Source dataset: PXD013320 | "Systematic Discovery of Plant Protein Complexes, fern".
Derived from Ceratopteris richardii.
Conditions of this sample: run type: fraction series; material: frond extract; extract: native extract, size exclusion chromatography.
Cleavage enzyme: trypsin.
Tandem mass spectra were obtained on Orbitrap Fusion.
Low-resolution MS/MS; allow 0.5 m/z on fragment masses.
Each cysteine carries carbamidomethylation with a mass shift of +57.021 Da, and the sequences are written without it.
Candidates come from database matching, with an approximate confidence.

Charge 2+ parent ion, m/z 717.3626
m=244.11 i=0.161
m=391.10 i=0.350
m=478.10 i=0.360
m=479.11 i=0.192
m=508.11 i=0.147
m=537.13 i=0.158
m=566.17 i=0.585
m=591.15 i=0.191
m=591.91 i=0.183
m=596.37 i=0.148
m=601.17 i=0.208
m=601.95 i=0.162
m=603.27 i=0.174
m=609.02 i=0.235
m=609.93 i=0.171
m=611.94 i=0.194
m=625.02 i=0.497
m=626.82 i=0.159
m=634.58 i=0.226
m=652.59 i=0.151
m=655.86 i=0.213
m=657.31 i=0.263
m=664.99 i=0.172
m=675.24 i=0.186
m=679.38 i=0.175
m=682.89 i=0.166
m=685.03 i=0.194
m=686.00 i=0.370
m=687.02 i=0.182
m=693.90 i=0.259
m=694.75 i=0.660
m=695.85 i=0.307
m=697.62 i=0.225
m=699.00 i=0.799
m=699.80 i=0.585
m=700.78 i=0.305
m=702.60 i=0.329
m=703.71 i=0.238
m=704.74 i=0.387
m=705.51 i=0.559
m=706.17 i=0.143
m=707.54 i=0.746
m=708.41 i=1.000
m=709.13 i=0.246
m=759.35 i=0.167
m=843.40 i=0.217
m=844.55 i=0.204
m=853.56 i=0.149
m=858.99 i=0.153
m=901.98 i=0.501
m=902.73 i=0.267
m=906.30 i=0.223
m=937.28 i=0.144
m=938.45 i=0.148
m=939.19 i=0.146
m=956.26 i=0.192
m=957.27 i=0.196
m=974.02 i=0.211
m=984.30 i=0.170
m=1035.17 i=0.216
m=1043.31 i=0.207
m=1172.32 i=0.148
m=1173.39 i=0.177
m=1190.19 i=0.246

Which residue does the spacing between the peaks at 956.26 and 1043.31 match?
The two peaks differ by 87.05; this matches serine (S), residue mass 87.03.

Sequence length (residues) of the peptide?
Residue count: 13.

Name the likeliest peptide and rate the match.
ALTLEEDAISM[Oxidation]PK
Est. probability: 0.99
Competing matches: none

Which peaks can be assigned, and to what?
244.11 y2
391.10 y3
478.10 y4
591.15 y5
625.02 y11²⁺
657.31 b6
708.41 p-H2O²⁺
759.35 y7-H2O
843.40 b8
906.30 y8
938.45 b9-H2O
956.26 b9
1035.17 y9
1043.31 b10
1172.32 b11-H2O